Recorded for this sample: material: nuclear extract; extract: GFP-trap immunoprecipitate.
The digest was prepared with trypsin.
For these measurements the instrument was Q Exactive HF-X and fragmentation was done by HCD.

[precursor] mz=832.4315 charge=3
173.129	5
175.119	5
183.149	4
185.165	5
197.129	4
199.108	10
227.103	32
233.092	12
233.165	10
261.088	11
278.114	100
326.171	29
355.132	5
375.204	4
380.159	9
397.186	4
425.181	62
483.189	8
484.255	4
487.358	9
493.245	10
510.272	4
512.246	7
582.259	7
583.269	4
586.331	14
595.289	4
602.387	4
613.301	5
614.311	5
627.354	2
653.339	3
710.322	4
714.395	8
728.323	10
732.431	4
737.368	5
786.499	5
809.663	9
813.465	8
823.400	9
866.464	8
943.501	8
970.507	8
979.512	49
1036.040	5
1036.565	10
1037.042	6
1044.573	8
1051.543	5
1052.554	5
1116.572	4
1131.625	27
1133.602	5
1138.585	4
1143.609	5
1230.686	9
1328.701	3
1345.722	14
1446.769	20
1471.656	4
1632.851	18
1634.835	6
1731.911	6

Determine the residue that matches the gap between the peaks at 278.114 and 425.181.
Measured gap 147.067 versus residue mass 147.068: a match to phenylalanine (F).

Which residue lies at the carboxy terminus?
Lysine [K].

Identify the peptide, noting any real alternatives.
* YNFIPEVWTDVSEEALDLVKK | 0.99

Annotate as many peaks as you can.
y4 at 487.358, y5 at 602.387, y7 at 786.499, y10 at 1131.625, y11 at 1230.686, y12 at 1345.722, y13 at 1446.769, y14 at 1632.851, y15 at 1731.911, y15++ at 866.464, y17++ at 979.512, y18++ at 1036.040, b2 at 278.114, b3 at 425.181, y12-NH3 at 1328.701, y17-H2O++ at 970.507, b2-NH3 at 261.088, a3 at 397.186, internal PE-CO at 199.108, internal PE at 227.103, internal PEV at 326.171, internal NFI at 375.204, internal PEVWT at 613.301, internal PEVWTD at 728.323

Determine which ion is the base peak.
m/z 278.114 is assigned as b2, that is, the first 2 residues (YN), charge 1+.